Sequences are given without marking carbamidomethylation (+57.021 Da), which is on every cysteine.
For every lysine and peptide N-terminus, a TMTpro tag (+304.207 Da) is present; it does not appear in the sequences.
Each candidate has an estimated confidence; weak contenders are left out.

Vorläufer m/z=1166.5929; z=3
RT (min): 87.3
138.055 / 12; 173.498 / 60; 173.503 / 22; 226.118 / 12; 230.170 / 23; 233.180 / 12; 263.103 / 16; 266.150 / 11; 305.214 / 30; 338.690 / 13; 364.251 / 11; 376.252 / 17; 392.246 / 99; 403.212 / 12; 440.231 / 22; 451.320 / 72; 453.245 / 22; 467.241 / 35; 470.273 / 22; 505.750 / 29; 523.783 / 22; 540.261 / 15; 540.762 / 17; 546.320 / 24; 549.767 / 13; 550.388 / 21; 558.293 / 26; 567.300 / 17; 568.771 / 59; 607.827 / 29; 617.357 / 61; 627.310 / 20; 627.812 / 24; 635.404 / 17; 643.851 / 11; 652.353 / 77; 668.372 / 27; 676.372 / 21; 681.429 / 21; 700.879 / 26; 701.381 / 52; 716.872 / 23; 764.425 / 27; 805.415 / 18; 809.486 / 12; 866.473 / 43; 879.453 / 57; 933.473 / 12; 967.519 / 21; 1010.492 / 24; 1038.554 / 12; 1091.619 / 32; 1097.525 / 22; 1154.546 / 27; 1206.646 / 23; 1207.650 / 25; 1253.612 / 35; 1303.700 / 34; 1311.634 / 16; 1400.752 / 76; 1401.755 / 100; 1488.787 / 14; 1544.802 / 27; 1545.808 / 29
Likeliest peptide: SPGAFDMSGVGGSLAESVGSPPPAATPTPTPPTR [99%]
Elemental formula: C146[13C]7H242N38[15N]2O51S; Explained intensity: 55%; Cleavages seen: 18 of 33; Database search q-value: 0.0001; Protein match: Epsin-1 (Epn1, O88339); Species: Rattus norvegicus; Order not shown by the fragments: P2-G3, G11-V18, G19-S20, P23-A24, P27-T28, P29-T30, P31-R34
Fragment matches: internal-PGA 226.12, internal-FD 263.10, internal-PPA 266.15, cleaved tag 305.21, a1 364.25, b1 392.25, y4-NH3 453.25, y4 470.27, b3 546.32, b4 617.36, y13²⁺ 652.35, y6 668.37, y14²⁺ 700.88, b5 764.43, y8 866.47, b6 879.45, y9 967.52, b7 1010.49, y10 1038.55, b8 1097.53, b9 1154.55, y12 1206.65, y12 isotope 1207.65, b10 1253.61, y13 1303.70, y14 1400.75, y14 isotope 1401.76, y16 1544.80, y16 isotope 1545.81

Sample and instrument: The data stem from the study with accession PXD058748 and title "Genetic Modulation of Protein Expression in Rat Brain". Species of origin: Rattus norvegicus. The sample: material: whole brain. Enzymatic digestion was performed using trypsin. Spectra were acquired by HCD fragmentation; the instrument was Orbitrap Fusion.